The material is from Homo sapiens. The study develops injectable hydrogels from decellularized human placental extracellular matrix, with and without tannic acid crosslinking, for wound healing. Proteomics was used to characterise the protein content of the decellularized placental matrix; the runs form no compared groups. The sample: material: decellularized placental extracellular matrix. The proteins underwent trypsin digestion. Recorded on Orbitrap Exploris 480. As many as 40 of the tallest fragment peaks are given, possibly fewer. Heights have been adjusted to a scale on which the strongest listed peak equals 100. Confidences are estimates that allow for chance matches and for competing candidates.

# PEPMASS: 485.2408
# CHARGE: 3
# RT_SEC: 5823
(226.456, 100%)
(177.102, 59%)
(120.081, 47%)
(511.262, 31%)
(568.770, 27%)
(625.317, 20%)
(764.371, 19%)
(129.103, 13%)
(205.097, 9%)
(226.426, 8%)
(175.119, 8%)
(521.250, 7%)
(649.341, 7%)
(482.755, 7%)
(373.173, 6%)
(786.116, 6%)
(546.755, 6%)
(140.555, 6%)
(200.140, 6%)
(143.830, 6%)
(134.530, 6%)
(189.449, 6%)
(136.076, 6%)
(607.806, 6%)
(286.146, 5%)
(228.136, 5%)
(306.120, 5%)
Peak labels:
y1 +R	175.119
y4 +NMT	521.250
y5 +K	649.341
y6 +D	764.371
y8(2+) +SL	482.755
y9(2+) +G	511.262
y10(2+) +D	568.770
y11(2+) +L	625.317
b2 +GF	205.097
a2	177.102
int. LDGS	373.173
imm. F	120.081
Likeliest peptide: GFLDGSLDKNMTR (prob. 99%)
Modified residues: none; Molecular formula: C61H100N18O21S; Mass error: -1.7 ppm; Matched intensity: 57%; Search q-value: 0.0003; Organism: Homo sapiens